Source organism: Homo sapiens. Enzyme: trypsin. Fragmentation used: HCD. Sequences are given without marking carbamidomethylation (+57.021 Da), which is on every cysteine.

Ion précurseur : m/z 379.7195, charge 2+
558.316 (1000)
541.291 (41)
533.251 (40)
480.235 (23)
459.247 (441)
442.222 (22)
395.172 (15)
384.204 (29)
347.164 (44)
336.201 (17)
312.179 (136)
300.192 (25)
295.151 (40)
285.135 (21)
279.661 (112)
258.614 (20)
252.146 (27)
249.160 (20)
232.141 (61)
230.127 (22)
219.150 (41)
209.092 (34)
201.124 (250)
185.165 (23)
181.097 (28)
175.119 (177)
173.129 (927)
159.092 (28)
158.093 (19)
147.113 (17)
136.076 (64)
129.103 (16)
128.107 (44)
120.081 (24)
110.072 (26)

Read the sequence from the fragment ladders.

Precursor m/z 379.7195 at 2+ works out to 757.424 Da neutral mass.

y series (read from the C-terminus; start 19.018, water plus a proton):
y1 175.119: +156.101 = R
y2 312.179: +137.060 = H
y3 459.247: +147.068 = F
y4 558.316: +99.069 = V
Between the last y ion and the whole peptide (MH+): 200.12 = a mass that would fit L/I + S, or T + V

The b series goes from the N-terminus, and its starting value is a proton (1.007):
b2 201.124: +200.117 = a mass that would fit L/I + S, or T + V
b3 300.192: +99.068 = V
Remainder from the last b ion to MH+ minus water: 440.23 = an unresolved gap

What the steps support is <200.117>VFHR; they leave the rest open.

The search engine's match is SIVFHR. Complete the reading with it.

- SI: calculated 200.116, observed 200.117
Peptide mass: 757.424 Da (calculated).

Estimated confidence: almost certain
Ions assigned:
y1: 175.119
y2: 312.179
y3: 459.247
y4: 558.316
y4++: 279.661
y5++: 336.201
b2: 201.124
b3: 300.192
y1-NH3: 158.093
y2-NH3: 295.151
y3-NH3: 442.222
y4-NH3: 541.291
a2: 173.129
int. FH: 285.135
int. VFH: 384.204
imm. H: 110.072
imm. F: 120.081